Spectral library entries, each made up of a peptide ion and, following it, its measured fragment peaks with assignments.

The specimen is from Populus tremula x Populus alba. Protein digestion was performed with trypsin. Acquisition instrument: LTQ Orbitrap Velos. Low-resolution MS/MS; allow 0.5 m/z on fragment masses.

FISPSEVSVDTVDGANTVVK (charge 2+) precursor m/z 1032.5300
1304.6 [999] y13
1118.6 [941] y11
902.6 [914] y9
859.2 [638] y17(2+)
1014.5 [633]
1015.4 [548]
946.7 [476] b9
803.4 [472] y8
1305.7 [472] y13 13C
1119.6 [448] y11 13C
688.4 [382] y7
996.8 [315]
860.0 [295]
1003.6 [295] y10
804.5 [268] y8 13C
1404.7 [265]
760.2 [252]
998.1 [227]
1403.8 [223] y14
742.3 [216] b7-18
928.5 [208] b9-18
413.1 [199]
948.7 [183]
1376.7 [182] b13
989.1 [181]
1218.7 [178]
947.8 [160] b9 13C
1243.6 [159] b12-18
1306.7 [158]
1004.5 [140] y10 13C
395.2 [139]
893.5 [125] y18-18(2+)
1163.5 [114]
1564.8 [108]
661.6 [105]
1217.7 [102] y12
724.2 [101]
560.4 [99] y5
1533.9 [99]
1619.7 [98] y16
785.4 [95] y8-18
761.5 [94]
1701.8 [91] b17-18
1405.6 [88]
1141.5 [87]
863.8 [86]
743.5 [85] b7-18 13C
829.4 [82] b8-18
482.2 [81]
581.4 [81]
1219.8 [80]
1716.9 [77] y17
725.2 [76]
1061.6 [75] b10
631.4 [75] y6
632.4 [74]
1377.7 [71] b13 13C
500.2 [70]
314.1 [70]
1488.7 [70]
559.7 [70] y11(2+)
847.6 [66] b8
1504.7 [66] b15
1267.6 [64]
Chance of being right: 0.99

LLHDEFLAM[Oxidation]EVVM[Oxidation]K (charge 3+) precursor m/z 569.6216
542.4 [999]
533.0 [986]
470.9 [897]
535.1 [800]
534.0 [776]
735.4 [721]
473.3 [706]
453.0 [687]
657.7 [667] b11(2+)
768.4 [653] y6
524.5 [627]
526.8 [605]
526.0 [572]
539.0 [565]
441.1 [556]
420.4 [547] y7(2+)
448.2 [490]
404.2 [456]
621.4 [453] y5
781.3 [452] b13(2+)
608.6 [434] b10(2+)
393.2 [423] y3
385.4 [420]
369.2 [402]
673.4 [383]
648.5 [381]
939.6 [381] b8
707.5 [356] b12(2+)
658.7 [356]
868.6 [352] b7
736.4 [342]
755.4 [341] b6
740.0 [329]
826.5 [312]
257.1 [300]
769.5 [279] y6 13C
622.4 [238] y5 13C
593.3 [234]
798.4 [232]
839.5 [223] y7
352.6 [221]
649.5 [217]
335.1 [195]
886.6 [182]
229.1 [181]
342.2 [174]
294.3 [164] y2
926.7 [154]
869.6 [150] b7 13C
882.6 [148]
835.7 [135]
225.2 [133]
288.1 [130]
948.6 [127]
870.5 [124]
302.2 [122]
291.5 [112]
940.7 [110] b8 13C
1082.1 [107]
284.2 [106]
974.6 [92]
923.2 [84]
207.1 [83]
202.1 [81]
Chance of being right: 0.99

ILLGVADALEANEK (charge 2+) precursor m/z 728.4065
693.2 [999]
711.1 [876]
710.2 [802]
915.8 [598]
972.3 [530]
960.6 [469] y9
719.6 [390] precursor-18(2+)
615.5 [265] y12(2+)
961.6 [265] y9 13C
718.7 [243]
716.1 [240]
701.6 [198]
711.8 [196]
858.2 [188]
894.2 [187]
1116.7 [169] y11
801.0 [167]
859.1 [167]
889.6 [166] y8
461.3 [154] y4
590.4 [148] y5
622.4 [146]
815.0 [135]
871.2 [130]
866.7 [122] b9
973.1 [120]
641.5 [117]
916.6 [116]
995.7 [112] b10
496.5 [108] b5
962.6 [105]
1117.7 [104] y11 13C
621.0 [99]
1229.9 [98] y12
966.6 [95]
616.5 [93]
802.3 [87]
454.3 [82]
1066.8 [82] b11
992.6 [81]
1230.8 [79] y12 13C
606.8 [76]
498.1 [73]
468.4 [70] a5
383.2 [64]
803.3 [62]
1035.3 [60]
567.4 [59] b6
1027.6 [57]
1059.7 [55] y10
1140.7 [55]
462.3 [55] y4 13C
774.5 [54] y7
795.5 [53]
390.3 [52] y3
361.2 [52]
469.5 [47]
548.6 [46]
401.5 [44]
456.5 [40]
227.1 [40]
1141.8 [37]
1118.7 [30]
365.3 [30]
Chance of being right: 0.99

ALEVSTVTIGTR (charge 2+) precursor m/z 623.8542
827.6 [999]
834.5 [531] y8
828.3 [454]
547.3 [425] y5
588.9 [344]
580.0 [333]
562.9 [329]
579.0 [317]
587.9 [307]
835.5 [278] y8 13C
574.6 [277]
646.4 [271] y6
682.4 [263] b7-18
592.1 [262]
798.5 [248]
538.8 [227]
829.1 [212]
333.2 [187] y3
314.1 [186] b3
413.0 [173]
295.0 [163]
933.5 [163] y9
690.4 [160]
272.0 [151]
795.8 [146]
799.7 [142]
714.1 [139]
747.3 [138] y7
748.6 [136]
221.1 [131]
446.2 [129] y4
647.3 [127] y6 13C
728.4 [125]
738.2 [119]
934.6 [116] y9 13C
878.8 [108]
971.5 [107] b10
369.1 [106]
713.0 [105]
414.3 [103]
915.5 [102] y9-18
373.0 [98]
680.4 [92]
281.0 [91]
355.0 [90]
462.1 [90]
357.2 [89]
914.8 [84]
276.1 [84] y2
187.0 [78]
377.8 [73]
897.0 [72]
206.9 [69]
185.1 [63] b2
1098.6 [60]
1063.5 [56]
1082.5 [50]
249.1 [49]
973.9 [43]
1062.7 [41] y10
1009.2 [40]
228.0 [40]
243.3 [35]
1020.6 [34]
Chance of being right: 0.99